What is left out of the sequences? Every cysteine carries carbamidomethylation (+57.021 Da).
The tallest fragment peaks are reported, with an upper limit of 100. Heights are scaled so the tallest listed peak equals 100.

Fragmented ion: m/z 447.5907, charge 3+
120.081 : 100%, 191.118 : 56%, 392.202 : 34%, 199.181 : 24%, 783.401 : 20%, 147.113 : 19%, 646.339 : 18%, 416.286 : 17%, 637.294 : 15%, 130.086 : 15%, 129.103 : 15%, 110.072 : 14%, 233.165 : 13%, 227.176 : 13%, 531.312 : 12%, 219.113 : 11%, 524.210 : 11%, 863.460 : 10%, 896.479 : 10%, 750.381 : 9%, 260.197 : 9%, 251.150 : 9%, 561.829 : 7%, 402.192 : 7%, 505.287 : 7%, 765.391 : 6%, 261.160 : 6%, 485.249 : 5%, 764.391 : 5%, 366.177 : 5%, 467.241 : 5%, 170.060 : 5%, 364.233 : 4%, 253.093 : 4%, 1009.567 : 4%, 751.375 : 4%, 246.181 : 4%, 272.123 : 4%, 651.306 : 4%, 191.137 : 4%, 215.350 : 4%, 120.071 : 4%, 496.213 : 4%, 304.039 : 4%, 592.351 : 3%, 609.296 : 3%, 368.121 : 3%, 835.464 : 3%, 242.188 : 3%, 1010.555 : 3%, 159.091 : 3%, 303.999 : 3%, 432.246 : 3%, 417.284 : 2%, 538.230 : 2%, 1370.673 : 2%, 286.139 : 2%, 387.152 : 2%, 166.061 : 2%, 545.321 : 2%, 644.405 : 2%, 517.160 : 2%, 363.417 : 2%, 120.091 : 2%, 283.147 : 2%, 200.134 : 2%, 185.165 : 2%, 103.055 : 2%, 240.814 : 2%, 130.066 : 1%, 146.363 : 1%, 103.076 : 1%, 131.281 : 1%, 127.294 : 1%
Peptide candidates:
1. AFILLHDN(deam)GVIK, confident, 99%
Mods: deamidation on N8
Chemical formula: C63H101N15O17
Intensity explained: 74%
From protein: Lipoprotein (HCBAA847_2157, A0AAI8QI34)
Location: 149-160
Measured neutral mass: 1339.750 Da
Residues the ladder does not order: A1-F2, G9-V10
Peak annotations:
147.11  y1+
260.20  y2+
416.29  y4+
531.31  y5+
646.34  y6+
783.40  y7+
392.20  y7++
896.48  y8+
1009.57  y9+
505.29  y9++
561.83  y10++
219.11  b2+
129.10  y1-H2O+
130.09  y1-NH3+
242.19  y2-H2O+
200.13  y4-NH3++
765.39  y7-H2O+
191.12  a2+
199.18  internal IL-CO
227.18  internal IL
233.17  internal FI-CO
251.15  internal LH
253.09  internal HD
261.16  internal FI
272.12  internal N(deam)GV
364.23  internal LLH
366.18  internal LHD
368.12  internal HDN(deam)
387.15  internal DN(deam)GV
110.07  imm H
120.08  imm F

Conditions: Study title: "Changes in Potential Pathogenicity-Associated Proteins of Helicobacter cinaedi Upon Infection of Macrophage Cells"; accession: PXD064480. The sample was obtained from Helicobacter cinaedi CCUG 18818 = ATCC BAA-847. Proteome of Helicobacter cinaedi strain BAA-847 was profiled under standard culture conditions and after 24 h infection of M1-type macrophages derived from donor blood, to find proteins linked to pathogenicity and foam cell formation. Sample details: strain: ATCC BAA-847. Proteins were cut into peptides with trypsin. Measurements were performed with Q Exactive HF as the instrument.